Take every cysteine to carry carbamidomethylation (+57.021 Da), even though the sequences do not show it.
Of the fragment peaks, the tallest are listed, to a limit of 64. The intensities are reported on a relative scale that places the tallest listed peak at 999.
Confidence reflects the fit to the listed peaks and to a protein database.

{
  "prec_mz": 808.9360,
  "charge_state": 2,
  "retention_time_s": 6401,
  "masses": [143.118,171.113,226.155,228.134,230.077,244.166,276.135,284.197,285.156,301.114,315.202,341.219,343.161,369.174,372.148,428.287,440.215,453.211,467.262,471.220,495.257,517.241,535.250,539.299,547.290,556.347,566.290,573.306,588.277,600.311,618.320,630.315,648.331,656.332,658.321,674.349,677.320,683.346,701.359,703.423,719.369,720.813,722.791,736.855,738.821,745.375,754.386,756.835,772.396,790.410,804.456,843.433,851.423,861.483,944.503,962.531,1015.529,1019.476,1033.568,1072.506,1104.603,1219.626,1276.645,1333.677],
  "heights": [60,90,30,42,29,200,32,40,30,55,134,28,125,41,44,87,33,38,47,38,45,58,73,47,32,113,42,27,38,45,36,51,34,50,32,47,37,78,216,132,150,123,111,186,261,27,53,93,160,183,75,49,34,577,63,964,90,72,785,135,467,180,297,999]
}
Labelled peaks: 244.166 = y2 +PK, 315.202 = y3 +A, 428.287 = y4 +L, 556.347 = y5 +Q, 804.456 = y7 +TF, 861.483 = y8 +G, 962.531 = y9 +T, 1033.568 = y10 +A, 1104.603 = y11 +A, 1219.626 = y12 +D, 1276.645 = y13 +G, 1333.677 = y14 +G, 171.113 = b2 +GL, 284.197 = b3 +L, 341.219 = b4 +G, 226.155 = y2-H2O, 630.315 = y13-NH3^2, 495.257 = b6-H2O, 566.290 = b7-H2O, 143.118 = a2, 228.134 = int(LGG), 230.077 = int(GGD), 276.135 = int(FQ), 301.114 = int(GGDA), 343.161 = int(LGGD)
First choice: GLLGGDAATGTFQLAPK - 99%
Modified residues: none | Chemical formula: C72H117N19O23 | Calculated monoisotopic mass: 1615.8570 Da | Error: +0.3 ppm | Intensity explained: 65% | Bonds covered: 13 of 16 | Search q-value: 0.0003 | Organism: Chlamydomonas reinhardtii | Observed mass: 1615.857 Da | Order not shown by the fragments: G1-L2, T11-F12, P16-K17

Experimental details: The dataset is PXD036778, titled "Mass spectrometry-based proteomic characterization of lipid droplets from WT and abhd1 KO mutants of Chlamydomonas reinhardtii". Sample source (organism): Chlamydomonas reinhardtii. Protease used: trypsin. The spectra were recorded on Q Exactive HF.